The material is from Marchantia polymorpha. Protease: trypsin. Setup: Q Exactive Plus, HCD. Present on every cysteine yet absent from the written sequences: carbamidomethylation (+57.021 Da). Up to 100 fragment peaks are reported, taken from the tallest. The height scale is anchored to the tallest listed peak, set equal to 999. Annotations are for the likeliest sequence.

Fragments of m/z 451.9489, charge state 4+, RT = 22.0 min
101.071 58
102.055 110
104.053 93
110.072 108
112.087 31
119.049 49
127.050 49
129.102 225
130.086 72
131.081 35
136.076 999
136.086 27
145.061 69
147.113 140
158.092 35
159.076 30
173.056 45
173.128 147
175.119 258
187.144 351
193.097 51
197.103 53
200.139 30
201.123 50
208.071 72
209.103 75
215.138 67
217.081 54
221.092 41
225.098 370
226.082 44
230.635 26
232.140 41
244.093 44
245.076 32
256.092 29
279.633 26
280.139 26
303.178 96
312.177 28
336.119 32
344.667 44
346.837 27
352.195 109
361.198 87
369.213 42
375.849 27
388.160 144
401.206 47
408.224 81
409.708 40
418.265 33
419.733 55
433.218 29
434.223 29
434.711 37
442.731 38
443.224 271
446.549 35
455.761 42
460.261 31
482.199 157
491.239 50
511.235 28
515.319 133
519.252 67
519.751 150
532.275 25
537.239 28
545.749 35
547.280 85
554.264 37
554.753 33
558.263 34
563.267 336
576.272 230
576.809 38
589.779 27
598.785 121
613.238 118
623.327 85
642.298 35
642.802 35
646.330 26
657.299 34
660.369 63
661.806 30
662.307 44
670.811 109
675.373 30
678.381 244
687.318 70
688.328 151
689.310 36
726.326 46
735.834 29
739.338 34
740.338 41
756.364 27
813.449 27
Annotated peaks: 175.119 [y1], 460.261 [y3], 230.635 [y3(2+)], 352.195 [y5(2+)], 409.708 [y6(2+)], 491.239 [y7(2+)], 519.751 [y8(2+)], 346.837 [y8(3+)], 563.267 [y9(2+)], 375.849 [y9(3+)], 598.785 [y10(2+)], 642.298 [y11(2+)], 670.811 [y12(2+)], 221.092 [b2], 336.119 [b3], 158.092 [y1-17], 558.263 [y4-17], 279.633 [y4-17(2+)], 511.235 [y8-17(2+)], 554.264 [y9-18(2+)], 554.753 [y9-17(2+)], 589.779 [y10-18(2+)], 661.806 [y12-18(2+)], 726.326 [y13-18(2+)], 193.097 [a2], 102.055 [imm(E)], 112.087 [imm(R-17)], 136.076 [imm(Y)], 642.802 [y11(2+) 13C], 662.307 [y12-18(2+) 13C]
Proposed peptides:
1) YGDEGSASGYDKDRER: secure, 99%
PTMs: none
Formula: C73H109N23O31
Error: +0.3 ppm
Backbone bonds with an ion: 12 of 15
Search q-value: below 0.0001
Neutral mass: 1803.766 Da
Probably co-isolated: HAASDMYGSEAGR (3+), giving 209.103 [b2], 232.140 [y2], 280.139 [b3], 303.178 [y3], 482.199 [b5], 519.252 [y5], 576.272 [y6], 613.238 [b6], 739.338 [y7]